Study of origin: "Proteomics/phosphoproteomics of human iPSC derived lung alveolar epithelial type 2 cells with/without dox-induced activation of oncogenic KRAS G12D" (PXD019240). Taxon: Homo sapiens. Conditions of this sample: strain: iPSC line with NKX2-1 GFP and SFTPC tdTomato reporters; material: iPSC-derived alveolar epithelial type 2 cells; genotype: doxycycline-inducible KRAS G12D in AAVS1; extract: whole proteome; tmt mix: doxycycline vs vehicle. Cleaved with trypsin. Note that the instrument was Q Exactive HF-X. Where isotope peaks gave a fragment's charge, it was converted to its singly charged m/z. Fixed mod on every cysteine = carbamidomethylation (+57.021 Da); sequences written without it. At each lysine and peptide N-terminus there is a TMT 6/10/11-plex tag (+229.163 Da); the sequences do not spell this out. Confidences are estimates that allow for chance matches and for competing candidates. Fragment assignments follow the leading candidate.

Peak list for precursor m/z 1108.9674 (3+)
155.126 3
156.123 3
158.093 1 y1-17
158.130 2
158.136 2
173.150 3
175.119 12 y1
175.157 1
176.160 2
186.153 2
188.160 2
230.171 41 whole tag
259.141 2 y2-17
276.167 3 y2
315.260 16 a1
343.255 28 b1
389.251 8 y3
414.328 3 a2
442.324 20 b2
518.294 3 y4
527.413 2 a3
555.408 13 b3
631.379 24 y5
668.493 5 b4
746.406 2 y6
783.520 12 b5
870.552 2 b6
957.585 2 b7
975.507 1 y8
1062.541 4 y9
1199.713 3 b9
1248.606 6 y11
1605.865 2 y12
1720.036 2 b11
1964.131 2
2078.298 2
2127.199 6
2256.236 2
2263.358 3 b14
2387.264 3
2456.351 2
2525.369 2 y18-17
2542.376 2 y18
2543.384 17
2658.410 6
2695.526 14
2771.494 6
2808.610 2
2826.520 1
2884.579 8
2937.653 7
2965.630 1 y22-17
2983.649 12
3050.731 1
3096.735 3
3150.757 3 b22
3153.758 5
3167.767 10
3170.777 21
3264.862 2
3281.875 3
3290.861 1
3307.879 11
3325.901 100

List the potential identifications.
IVLLDSSLEYKKGESQTDIEITR (very high, 99%)

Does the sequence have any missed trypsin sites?
The number of missed sites is 2: after K11 and K12.

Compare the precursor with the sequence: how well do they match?
The error is +0.2 ppm relative to the theoretical m/z of 1108.9672.

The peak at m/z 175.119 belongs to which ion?
m/z 175.119 = y1; the last residue (R), charge 1+.

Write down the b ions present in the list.
b1, b2, b3, b4, b5, b6, b7, b9, b11, b14 and b22.